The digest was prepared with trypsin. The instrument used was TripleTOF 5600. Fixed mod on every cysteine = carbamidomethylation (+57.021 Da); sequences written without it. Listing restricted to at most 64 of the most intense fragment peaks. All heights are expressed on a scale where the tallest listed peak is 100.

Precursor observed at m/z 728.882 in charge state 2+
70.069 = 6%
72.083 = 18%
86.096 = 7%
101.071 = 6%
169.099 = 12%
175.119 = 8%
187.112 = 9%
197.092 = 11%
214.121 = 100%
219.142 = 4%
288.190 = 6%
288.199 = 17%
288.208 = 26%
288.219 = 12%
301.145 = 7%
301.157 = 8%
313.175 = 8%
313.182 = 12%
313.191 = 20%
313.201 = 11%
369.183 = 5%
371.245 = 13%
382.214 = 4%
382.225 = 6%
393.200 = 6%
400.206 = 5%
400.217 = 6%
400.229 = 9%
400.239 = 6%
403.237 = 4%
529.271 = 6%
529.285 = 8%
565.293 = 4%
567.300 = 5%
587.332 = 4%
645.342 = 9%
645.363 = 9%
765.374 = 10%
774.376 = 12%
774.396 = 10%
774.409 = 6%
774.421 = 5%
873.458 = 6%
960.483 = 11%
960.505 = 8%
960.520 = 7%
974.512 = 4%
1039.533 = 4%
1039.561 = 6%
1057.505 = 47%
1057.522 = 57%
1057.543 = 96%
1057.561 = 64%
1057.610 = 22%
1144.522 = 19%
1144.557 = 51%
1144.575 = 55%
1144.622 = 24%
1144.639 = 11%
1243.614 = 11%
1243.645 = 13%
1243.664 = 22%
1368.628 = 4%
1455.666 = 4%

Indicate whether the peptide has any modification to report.
No, none to report.

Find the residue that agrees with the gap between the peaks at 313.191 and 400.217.
The step is 87.026; serine (S) has residue mass 87.032 and matches it.

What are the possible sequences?
VNVSPSVELEDLR (confidence 0.99)

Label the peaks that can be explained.
- 214.121: b2
- 1057.561: y9
- 1144.575: y10
- 313.191: b3
- 72.083: V immonium
- 288.199: y2
- 1243.645: y11
- 197.092: b2-NH3
- 774.396: y6
- 645.363: y5
- 529.285: y9++
- 175.119: y1
- 960.505: y8
- 86.096: L/I immonium
- 873.458: y7
- 400.217: b4
- 1039.533: y9-H2O
- 403.237: y3
- 382.214: b4-H2O

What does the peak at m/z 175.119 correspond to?
mz=175.119; ion=y1; description=the last residue (R), charge 1+

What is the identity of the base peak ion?
m/z 214.121: b2, the first 2 residues (VN), charge 1+.

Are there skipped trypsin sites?
None present.